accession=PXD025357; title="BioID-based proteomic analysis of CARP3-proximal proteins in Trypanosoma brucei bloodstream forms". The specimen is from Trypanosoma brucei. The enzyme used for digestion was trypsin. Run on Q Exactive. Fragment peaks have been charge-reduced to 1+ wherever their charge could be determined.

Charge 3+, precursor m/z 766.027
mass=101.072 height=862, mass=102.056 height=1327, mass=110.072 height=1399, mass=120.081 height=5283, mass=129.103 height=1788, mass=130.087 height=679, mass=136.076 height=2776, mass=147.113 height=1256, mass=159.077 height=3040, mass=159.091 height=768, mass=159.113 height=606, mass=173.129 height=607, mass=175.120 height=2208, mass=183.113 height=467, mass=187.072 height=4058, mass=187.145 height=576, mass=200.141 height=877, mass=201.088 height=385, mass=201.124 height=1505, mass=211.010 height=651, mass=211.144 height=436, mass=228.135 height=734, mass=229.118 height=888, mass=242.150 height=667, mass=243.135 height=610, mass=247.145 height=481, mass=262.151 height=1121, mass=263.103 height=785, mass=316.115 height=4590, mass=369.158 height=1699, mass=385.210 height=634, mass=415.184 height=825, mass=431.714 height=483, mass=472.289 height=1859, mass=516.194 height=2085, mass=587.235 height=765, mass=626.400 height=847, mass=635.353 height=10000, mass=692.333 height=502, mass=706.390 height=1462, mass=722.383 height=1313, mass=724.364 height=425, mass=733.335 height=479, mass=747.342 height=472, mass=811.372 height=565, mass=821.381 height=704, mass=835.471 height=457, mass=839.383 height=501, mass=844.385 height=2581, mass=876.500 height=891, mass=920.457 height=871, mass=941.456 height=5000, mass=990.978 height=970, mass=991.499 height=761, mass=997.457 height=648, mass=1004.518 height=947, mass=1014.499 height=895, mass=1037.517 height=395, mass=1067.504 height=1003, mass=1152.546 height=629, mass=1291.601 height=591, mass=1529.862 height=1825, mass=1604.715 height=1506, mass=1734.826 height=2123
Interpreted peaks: y1 +K at 147.113 | y6 at 692.333 | y7 +E at 821.381 | y8 +V at 920.457 | y9 +F at 1067.504 | y11 +SH at 1291.601 | y13^2 +MA at 747.342 | y14^2 +Q at 811.372 | y15 +L at 1734.826 | y16^2 +F at 941.456 | y17^2 +V at 990.978 | b2 +DA at 187.072 | b3 +E at 316.115 | b4 +V at 415.184 | b14 at 1604.715 | y1-18 at 129.103 | y1-17 at 130.087 | a2 at 159.077 | internal AE at 201.088 | internal EV-28 at 201.124 | internal EV at 229.118 | internal LQ at 242.150 | internal VF at 247.145 | Q immonium at 101.072 | E immonium at 102.056 | H immonium at 110.072 | F immonium at 120.081 | Y immonium at 136.076
Match: DAEVFLQMASHFVESGHYTK [high, 99%]
Molecular formula: C103H150N26O32S; Bond coverage: 12 of 19; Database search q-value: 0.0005; Protein: Intraflagellar transport protein 140 (Tb10.61.2260, Q388F5); Location: 1346-1365; Protein's organism: Trypanosoma brucei; Neutral mass: 2295.059 Da; Residues whose order the peaks leave open: D1-A2, M8-A9, S10-H11, S15-T19